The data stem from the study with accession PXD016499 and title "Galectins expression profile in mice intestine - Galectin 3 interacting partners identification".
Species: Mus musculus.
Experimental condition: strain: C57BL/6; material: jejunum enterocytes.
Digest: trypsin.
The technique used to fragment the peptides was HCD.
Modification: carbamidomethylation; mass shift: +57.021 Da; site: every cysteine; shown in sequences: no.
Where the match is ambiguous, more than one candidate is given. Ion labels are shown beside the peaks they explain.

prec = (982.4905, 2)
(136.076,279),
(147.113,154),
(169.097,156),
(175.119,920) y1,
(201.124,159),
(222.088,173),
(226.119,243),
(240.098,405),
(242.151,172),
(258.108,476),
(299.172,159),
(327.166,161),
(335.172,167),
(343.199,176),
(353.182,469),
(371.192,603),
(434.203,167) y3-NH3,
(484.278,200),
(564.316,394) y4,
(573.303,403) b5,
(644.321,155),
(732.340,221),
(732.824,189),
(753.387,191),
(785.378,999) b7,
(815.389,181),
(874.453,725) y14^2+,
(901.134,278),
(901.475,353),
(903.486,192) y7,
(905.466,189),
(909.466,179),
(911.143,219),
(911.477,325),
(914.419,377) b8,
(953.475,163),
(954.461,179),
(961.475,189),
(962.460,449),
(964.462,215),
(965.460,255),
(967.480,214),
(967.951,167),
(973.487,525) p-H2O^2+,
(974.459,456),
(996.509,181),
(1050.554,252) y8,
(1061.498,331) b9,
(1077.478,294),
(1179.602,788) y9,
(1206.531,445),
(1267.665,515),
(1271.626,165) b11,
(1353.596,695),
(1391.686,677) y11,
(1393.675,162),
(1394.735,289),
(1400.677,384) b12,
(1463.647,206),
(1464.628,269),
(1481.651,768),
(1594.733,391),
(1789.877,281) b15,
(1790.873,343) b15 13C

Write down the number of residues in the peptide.
It contains 16 residues.

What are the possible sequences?
SESIRPDEFPLEIFER
Posterior probability: 0.99
Not ruled out: n/a

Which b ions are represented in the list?
b5, b7, b8, b9, b11, b12 and b15.

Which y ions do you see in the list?
y1, y4, y7, y8, y9, y11 and y14.

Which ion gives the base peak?
The ion observed at m/z 785.378 is b7. It represents the first 7 residues (SESIRPD), charge 1+.

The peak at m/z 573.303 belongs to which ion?
The peak at m/z 573.303 belongs to b5, i.e. the first 5 residues (SESIR), charge 1+.